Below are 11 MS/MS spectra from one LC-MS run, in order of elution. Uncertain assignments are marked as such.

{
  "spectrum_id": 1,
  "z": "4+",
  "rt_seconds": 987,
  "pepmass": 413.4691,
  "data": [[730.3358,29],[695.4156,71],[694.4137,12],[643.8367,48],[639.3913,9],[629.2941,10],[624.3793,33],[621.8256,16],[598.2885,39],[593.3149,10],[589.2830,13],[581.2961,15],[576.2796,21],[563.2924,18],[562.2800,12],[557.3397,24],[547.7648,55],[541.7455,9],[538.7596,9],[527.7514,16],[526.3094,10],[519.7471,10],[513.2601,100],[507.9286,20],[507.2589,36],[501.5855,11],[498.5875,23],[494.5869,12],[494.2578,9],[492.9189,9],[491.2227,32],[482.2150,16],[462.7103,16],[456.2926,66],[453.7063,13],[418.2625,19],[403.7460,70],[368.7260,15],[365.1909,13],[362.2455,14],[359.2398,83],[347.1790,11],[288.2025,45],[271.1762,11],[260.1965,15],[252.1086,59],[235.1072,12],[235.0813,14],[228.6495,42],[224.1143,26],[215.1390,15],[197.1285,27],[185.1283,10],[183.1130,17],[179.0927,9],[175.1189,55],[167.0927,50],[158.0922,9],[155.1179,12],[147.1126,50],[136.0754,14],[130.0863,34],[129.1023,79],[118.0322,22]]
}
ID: [Carbamidomethyl]-IGHTVEREDTPAIR (60%); else IGH[Carbamidomethyl]TVEREDTPAIR (15%); else something unlisted (25%)
Same sequence; the site is what is uncertain.
Ions assigned, assuming the first:
mz,ion
158.09,y1-17
175.12,y1
228.65,y4^2
271.18,y2-17
288.20,y2
347.18,b3-18
359.24,y3
365.19,b3
456.29,y4
492.92,b13^3
494.26,y13^3
538.76,b9-18^2
547.76,b9^2
557.34,y5
589.28,b10-18^2
593.31,y10^2
598.29,b10^2
643.84,y11^2

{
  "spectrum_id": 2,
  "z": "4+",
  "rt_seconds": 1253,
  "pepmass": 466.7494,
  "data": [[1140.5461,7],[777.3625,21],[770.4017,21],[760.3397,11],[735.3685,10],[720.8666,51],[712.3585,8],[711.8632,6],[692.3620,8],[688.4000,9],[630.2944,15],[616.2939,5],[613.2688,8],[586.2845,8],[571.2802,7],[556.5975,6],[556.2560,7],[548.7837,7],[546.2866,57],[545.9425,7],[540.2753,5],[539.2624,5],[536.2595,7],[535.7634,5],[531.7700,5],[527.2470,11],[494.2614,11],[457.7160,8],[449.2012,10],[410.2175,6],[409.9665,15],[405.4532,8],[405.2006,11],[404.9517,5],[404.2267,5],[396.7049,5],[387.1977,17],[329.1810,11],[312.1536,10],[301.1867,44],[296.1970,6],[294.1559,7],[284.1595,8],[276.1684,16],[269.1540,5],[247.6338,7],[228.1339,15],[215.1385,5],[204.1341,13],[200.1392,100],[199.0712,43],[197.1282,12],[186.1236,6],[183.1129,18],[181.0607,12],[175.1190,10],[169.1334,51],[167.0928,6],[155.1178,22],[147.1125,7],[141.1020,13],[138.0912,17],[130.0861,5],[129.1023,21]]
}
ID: NIPVGSTVH[Carbamidomethyl]NVEMKPGK (30%); else NIPVGSTVHNVEMK[Carbamidomethyl]PGK (15%); else NIPVGSTVHNVEM[Carbamidomethyl]KPGK (15%); else NIPVGSTVHNVE[Carbamidomethyl]MKPGK (10%); else something unlisted (30%)
Same sequence; the site is what is uncertain.
Ions assigned, assuming the first:
mz,ion
129.10,y1-18
130.09,y1-17
147.11,y1
186.12,y2-18
200.14,a2
204.13,y2
228.13,b2
284.16,y3-17
301.19,y3
409.97,y15^4
410.22,y15^4 M+1
546.29,y15^3
548.78,y9^2
692.36,y12^2
711.86,y13-18^2
712.36,y13-17^2
720.87,y13^2
770.40,y14^2

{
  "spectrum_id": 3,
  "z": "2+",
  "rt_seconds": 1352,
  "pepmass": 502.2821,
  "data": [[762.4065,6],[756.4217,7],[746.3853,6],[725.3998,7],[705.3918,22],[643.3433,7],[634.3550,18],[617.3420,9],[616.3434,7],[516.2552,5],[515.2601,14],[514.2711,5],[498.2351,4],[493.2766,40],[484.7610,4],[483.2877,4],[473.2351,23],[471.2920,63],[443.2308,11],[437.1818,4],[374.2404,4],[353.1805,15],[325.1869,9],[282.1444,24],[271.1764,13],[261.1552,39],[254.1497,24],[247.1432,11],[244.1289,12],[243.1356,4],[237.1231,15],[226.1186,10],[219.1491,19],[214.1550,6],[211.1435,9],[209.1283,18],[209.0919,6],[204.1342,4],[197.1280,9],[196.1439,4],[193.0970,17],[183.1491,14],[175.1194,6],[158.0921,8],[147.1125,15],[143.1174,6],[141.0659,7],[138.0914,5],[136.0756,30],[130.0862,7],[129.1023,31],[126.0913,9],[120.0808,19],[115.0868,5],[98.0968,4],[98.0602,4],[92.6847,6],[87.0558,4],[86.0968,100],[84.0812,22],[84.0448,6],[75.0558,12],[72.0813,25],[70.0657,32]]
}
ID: [Carbamidomethyl]-QLAYPINK (50%); else something unlisted (50%)
Ions assigned:
mz,ion
70.07,immonium P
84.04,immonium Q-17
84.08,immonium K-17
86.10,immonium L/I
87.06,immonium N
129.10,y1-18
130.09,y1-17
136.08,immonium Y
147.11,y1
158.09,a1
183.15,int(PI-28)
211.14,int(PI)
244.13,y2-17
261.16,y2
271.18,a2
282.14,b2-17
325.19,int(PIN)
353.18,b3-17
374.24,y3
471.29,y4
493.28,prec-18^2
515.26,b4-18
634.36,y5
705.39,y6
725.40,b6-18

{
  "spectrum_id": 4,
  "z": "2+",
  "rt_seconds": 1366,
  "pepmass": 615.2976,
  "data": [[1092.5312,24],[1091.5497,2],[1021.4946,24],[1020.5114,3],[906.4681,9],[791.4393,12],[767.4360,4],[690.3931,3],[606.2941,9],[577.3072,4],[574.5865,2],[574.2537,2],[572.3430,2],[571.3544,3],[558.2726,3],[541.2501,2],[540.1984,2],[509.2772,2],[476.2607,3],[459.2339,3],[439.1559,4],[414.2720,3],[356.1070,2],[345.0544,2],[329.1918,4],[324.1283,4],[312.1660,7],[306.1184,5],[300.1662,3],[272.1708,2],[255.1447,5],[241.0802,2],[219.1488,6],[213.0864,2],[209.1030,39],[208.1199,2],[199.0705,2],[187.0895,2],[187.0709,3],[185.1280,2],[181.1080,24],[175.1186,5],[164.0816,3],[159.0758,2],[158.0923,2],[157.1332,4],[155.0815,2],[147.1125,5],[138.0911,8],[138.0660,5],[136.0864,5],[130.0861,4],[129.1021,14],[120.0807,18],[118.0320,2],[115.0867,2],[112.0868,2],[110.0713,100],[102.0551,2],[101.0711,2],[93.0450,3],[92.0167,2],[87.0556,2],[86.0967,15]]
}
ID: HADN[Deamidated]TLTFGPR (99%)
Ions assigned:
mz,ion
86.10,immonium L/I
110.07,immonium H
112.09,immonium R-17
120.08,immonium F
155.08,int(GP)
158.09,y1-17
159.08,int(AD-28)
175.12,y1
181.11,a2
187.07,int(AD)
209.10,b2
255.14,y2-17
272.17,y2
306.12,b3-18
312.17,y3-17
324.13,b3
329.19,y3
439.16,b4
459.23,y4-17
476.26,y4
540.20,b5
577.31,y5
606.29,prec-18^2
690.39,y6
791.44,y7
906.47,y8
1021.49,y9
1092.53,y10

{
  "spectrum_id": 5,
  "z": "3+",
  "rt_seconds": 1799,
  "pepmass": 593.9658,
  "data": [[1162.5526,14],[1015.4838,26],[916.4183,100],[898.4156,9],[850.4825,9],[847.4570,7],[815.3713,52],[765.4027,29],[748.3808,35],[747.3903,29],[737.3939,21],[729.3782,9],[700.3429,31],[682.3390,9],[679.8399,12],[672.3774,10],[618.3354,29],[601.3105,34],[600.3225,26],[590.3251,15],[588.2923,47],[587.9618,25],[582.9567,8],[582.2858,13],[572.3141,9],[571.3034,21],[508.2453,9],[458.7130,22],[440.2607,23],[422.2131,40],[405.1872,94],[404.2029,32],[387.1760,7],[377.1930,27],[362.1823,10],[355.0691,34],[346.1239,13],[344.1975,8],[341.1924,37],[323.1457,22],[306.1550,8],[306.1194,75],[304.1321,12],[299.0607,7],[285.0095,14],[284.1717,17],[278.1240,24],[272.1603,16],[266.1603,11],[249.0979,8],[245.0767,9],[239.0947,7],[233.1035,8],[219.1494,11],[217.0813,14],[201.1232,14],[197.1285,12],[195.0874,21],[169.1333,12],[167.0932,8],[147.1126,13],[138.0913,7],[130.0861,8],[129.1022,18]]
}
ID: QH[Carbamidomethyl]VPVFVTDEMVGHK (60%); else [Carbamidomethyl]-QHVPVFVTDEMVGHK (15%); else something unlisted (25%)
Same sequence; the site is what is uncertain.
Ions assigned, assuming the first:
mz,ion
129.10,y1-18
130.09,y1-17
147.11,y1
167.09,int(GH-28)
169.13,int(VP-28)
195.09,int(GH)
197.13,int(VP)
201.12,int(VT)
217.08,int(TD)
245.08,int(DE)
266.16,y2-18
284.17,y2
306.12,b2-17
323.15,b2
341.19,y3
344.20,int(PVF)
346.12,int(TDE)
404.20,b3-18
405.19,b3-17
422.21,b3
440.26,y4
458.71,y8^2
508.25,y9^2
571.30,y5
587.96,prec-18^3
588.29,prec-17^3
600.32,b5-18
601.31,b5-17
618.34,b5
679.84,y12^2
682.34,y6-18
700.34,y6
729.38,y13^2
747.39,b6-18
748.38,b6-17
765.40,b6
815.37,y7
898.42,y8-18
916.42,y8
1015.48,y9
1162.55,y10

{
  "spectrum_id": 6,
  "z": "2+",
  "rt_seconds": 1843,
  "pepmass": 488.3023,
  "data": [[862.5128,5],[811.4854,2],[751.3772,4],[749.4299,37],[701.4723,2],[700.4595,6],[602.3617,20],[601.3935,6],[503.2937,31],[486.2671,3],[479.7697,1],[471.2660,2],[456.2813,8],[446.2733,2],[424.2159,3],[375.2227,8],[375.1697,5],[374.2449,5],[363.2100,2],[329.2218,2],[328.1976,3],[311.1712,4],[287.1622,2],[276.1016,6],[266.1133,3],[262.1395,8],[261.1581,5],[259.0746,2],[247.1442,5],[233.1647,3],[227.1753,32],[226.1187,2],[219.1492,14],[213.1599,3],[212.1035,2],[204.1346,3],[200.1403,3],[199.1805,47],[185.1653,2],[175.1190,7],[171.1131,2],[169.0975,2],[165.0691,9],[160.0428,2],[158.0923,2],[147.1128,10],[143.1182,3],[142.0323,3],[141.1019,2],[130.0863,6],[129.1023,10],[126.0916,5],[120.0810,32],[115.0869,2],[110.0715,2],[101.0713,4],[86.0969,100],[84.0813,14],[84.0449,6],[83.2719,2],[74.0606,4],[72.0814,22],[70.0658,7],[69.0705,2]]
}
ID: ILFVGTK[Acetyl]R (90%)
Ions assigned:
mz,ion
72.08,immonium V
74.06,immonium T
86.10,immonium L/I
120.08,immonium F
126.09,immonium K(ac)-17
143.12,immonium K(ac)
158.09,y1-17
175.12,y1
199.18,a2
219.15,int(FV-28)
227.18,b2
233.16,int(LF-28)
247.14,int(FV)
261.16,int(LF)
328.20,y2-17
374.24,b3
375.22,y6^2
446.27,y3
486.27,y4-17
503.29,y4
602.36,y5
749.43,y6
862.51,y7

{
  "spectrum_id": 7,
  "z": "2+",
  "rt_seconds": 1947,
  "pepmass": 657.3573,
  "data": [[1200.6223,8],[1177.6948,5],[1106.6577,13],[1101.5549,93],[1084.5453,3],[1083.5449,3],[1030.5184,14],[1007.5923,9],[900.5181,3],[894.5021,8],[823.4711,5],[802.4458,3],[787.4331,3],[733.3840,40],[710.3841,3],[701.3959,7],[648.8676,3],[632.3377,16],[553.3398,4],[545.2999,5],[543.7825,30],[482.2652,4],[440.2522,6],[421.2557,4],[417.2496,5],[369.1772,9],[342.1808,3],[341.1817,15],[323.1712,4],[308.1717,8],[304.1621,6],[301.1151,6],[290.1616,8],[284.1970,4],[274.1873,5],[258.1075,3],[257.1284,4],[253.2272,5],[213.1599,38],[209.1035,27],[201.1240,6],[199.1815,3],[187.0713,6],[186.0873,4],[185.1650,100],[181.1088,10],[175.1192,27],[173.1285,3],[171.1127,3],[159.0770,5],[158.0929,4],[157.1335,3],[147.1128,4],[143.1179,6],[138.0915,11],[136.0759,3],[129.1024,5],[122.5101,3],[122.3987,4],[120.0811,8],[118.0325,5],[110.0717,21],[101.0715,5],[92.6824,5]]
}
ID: LVAD[Dehydrated]SITSQLER (70%); else LVADS[Dehydrated]ITSQLER (20%)
Same sequence; the site is what is uncertain.
Ions assigned, assuming the first:
mz,ion
101.07,immonium Q
143.12,int(VA-28)
158.09,y1-17
171.11,int(VA)
173.13,int(SI-28)
175.12,y1
185.17,a2
201.12,int(SI)
213.16,b2
284.20,b3
304.16,y2
369.18,int(AD[Dehydrated]SI)
417.25,y3
545.30,y4
632.34,y5
733.38,y6
1030.52,y9
1083.54,y10-18
1084.55,y10-18 M+1
1101.55,y10
1200.62,y11

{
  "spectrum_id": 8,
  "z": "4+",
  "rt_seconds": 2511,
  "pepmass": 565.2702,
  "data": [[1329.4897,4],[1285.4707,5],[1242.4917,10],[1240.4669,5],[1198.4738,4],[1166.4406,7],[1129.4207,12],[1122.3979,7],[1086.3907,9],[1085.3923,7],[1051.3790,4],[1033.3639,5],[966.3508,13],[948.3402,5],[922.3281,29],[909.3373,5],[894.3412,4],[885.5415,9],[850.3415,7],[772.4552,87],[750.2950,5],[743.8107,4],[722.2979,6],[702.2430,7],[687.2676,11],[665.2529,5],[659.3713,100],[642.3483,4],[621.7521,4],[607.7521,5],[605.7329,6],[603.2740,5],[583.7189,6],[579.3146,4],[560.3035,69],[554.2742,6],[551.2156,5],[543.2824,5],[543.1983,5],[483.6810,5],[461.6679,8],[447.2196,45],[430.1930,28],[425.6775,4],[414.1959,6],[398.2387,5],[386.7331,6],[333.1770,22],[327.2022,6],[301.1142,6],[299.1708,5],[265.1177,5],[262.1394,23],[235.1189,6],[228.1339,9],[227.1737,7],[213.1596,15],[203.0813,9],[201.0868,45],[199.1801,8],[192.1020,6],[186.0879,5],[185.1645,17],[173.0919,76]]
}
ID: AEYTPHVDTGDYIIVLNADK plus an aluminium ion in place of three protons (+23.958 Da), site not determined (40%); else something unlisted (60%)
Ions assigned:
mz,ion
173.09,a2
185.16,int(IV-28)
186.09,int(NA)
199.18,int(II-28)
201.09,b2
213.16,int(IV)
227.17,int(II)
228.13,int(LN)
235.12,int(PH)
262.14,y2
265.12,int(YT)
299.17,int(LNA)
301.11,int(NAD)
327.20,int(VLN)
333.18,y3
386.73,y7^2
398.24,int(VLNA)
414.20,int(LNAD)
430.19,y4-17
447.22,y4
543.28,y5-17
560.30,y5
605.73,b11^2
642.35,y6-17
659.37,y6
687.27,b12^2
743.81,b13^2
772.46,y7
885.54,y8

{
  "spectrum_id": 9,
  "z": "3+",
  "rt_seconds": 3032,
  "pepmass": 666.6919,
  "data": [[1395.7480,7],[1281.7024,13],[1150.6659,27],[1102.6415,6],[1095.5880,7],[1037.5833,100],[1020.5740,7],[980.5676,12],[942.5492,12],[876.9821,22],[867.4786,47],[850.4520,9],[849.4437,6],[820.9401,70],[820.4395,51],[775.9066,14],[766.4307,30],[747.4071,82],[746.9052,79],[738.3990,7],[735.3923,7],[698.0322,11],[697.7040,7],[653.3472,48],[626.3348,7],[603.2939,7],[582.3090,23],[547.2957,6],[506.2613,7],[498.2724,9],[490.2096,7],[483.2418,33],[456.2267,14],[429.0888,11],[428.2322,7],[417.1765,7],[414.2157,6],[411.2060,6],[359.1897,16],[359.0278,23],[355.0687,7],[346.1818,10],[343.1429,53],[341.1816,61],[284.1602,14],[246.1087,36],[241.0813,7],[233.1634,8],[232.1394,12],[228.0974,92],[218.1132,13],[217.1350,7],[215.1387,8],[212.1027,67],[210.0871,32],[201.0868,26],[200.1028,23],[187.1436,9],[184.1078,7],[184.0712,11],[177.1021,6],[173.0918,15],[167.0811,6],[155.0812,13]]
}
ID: [Carbamidomethyl]-STIFPNMIGLTIAVHNGR (70%); else something unlisted (30%)
Ions assigned:
mz,ion
184.11,int(PN-28)
187.14,int(TI-28)
212.10,int(PN)
215.14,int(TI)
218.11,a2
228.10,b2-18
232.14,y2
246.11,b2
341.18,b3-18
343.14,int(PNM)
346.18,y3
359.19,b3
456.23,int(PNMI)
483.24,y4
490.21,int(FPNM)
506.26,b4
547.30,y15^3
582.31,y5
626.33,int(PNMIGL)
653.35,y6
738.40,y14-17^2
746.91,y14^2
747.41,y14^2 M+1
766.43,y7
820.44,y15^2
820.94,y15^2 M+1
850.45,y8-17
867.48,y8
876.98,y16^2
980.57,y9
1037.58,y10
1150.67,y11
1281.70,y12
1395.75,y13

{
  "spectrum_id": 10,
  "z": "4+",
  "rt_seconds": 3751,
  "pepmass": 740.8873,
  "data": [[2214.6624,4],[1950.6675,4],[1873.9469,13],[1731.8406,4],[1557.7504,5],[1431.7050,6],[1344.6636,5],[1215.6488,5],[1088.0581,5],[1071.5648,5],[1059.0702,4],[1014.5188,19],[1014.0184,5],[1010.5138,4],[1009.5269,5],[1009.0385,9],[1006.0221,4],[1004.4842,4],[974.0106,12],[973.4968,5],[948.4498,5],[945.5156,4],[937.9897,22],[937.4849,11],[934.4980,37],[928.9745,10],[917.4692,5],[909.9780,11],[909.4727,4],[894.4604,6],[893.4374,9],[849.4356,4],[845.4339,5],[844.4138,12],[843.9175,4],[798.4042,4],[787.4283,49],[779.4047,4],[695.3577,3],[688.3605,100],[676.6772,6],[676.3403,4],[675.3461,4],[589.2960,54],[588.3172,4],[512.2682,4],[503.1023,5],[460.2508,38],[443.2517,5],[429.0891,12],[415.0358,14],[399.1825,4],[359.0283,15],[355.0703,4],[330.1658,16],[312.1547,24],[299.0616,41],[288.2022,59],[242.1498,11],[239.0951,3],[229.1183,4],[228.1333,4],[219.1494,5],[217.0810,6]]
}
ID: ISELSEGQIDTLRDEVAK[Acetyl]FVVEGDLR (90%)
Ions assigned:
mz,ion
217.08,int(SE)
229.12,int(ID)
242.15,int(QI)
288.20,y2
312.15,b3-18
330.17,b3
443.25,b4
460.25,y4
512.27,b5-18
588.32,y10^2
589.30,y5
676.34,b18^3
676.68,b18^3 M+1
688.36,y6
779.40,b14^2
787.43,y7
843.92,b15^2
844.41,b8
893.44,b16^2
917.47,y8-17
928.97,b17^2
934.50,y8
1014.02,b18^2
1059.07,y18^2
1557.75,b14

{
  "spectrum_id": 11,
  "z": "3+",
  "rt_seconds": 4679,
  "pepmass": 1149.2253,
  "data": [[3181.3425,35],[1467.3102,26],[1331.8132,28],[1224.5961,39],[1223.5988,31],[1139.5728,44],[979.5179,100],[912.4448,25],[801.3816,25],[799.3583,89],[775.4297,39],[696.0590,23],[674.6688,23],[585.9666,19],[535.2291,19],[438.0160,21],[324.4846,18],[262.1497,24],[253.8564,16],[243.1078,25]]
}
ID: [Carbamidomethyl]-NAQGELEIQVGDEVDVALDAVEDGFGETLLSR (15%); else [Carbamidomethyl]-NAQGEIEIQVGDEVDVALDAVEDGFGETLLSR (15%); else something unlisted (70%)
Leucine and isoleucine cannot be told apart here.
Ions assigned, assuming the first:
mz,ion
243.11,b2
262.15,y2
775.43,y7
799.36,b7
912.44,b8
979.52,y9
1139.57,b10
1223.60,y11
1224.60,y11 M+1

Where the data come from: Recorded for this sample: method: data-dependent acquisition. The digesting enzyme was trypsin. MS2 fragmentation method: HCD.